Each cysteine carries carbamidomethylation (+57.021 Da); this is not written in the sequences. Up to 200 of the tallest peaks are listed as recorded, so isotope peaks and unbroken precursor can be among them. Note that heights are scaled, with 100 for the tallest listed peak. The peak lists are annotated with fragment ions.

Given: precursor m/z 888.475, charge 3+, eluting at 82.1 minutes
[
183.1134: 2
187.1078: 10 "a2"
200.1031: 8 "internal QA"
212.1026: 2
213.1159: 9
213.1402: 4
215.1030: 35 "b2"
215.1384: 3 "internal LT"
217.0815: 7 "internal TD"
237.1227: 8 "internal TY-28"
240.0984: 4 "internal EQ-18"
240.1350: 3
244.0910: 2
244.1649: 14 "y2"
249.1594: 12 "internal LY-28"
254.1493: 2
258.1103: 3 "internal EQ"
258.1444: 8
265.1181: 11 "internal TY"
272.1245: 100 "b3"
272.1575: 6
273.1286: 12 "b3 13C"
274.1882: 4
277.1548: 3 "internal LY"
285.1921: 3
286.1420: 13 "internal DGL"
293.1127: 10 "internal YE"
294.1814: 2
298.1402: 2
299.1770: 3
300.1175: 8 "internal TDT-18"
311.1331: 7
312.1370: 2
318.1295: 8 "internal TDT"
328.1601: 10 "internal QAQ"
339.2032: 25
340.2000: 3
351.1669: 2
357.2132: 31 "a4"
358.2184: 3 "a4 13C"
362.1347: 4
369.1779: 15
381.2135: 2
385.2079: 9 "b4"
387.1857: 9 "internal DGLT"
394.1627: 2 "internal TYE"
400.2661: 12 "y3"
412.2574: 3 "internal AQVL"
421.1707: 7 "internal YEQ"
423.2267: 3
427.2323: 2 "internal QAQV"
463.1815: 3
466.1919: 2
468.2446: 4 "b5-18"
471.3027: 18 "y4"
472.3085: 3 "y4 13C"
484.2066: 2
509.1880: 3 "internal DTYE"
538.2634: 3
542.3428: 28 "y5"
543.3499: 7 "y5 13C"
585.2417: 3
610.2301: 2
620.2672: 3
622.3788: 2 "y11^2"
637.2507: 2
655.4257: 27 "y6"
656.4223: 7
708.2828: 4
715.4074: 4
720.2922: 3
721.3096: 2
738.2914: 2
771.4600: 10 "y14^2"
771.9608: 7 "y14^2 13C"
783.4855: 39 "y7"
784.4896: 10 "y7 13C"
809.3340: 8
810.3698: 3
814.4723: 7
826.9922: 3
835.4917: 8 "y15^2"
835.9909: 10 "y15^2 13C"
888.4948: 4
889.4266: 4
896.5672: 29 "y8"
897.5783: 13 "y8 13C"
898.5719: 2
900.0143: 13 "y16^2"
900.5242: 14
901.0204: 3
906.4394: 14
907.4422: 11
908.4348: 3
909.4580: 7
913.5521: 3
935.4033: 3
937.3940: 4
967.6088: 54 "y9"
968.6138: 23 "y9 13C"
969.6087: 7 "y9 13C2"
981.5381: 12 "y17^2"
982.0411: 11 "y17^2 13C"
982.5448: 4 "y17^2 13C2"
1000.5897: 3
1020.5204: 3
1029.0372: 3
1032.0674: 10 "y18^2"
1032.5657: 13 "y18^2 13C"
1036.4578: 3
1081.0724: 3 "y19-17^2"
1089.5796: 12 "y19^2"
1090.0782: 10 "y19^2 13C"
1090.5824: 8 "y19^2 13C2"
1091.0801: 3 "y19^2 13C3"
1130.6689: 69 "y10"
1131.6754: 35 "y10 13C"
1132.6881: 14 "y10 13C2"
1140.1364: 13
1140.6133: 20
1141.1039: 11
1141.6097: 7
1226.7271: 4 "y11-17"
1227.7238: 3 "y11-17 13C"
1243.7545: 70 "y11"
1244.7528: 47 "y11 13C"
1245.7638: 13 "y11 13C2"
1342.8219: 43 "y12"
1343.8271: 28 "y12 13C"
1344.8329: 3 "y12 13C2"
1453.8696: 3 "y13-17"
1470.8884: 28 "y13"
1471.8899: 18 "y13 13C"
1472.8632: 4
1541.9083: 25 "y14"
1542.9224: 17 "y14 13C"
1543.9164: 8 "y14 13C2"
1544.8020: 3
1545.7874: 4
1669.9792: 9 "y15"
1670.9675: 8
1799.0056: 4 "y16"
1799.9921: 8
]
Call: VDGLTDTYEQAQVLYALQLAARPK - 99%
Calculated monoisotopic mass: 2662.3966 Da
Matched intensity: 78%
Cleavages seen: 21 of 23
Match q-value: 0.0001
Protein: Uncharacterized protein (DPMN_036568, A0A9D4M9N4)
Residues: 459-482

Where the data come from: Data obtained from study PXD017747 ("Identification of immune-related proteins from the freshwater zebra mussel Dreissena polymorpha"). Derived from Dreissena polymorpha. Proteolysis was carried out with trypsin. Mass spectrometer: Q Exactive HF.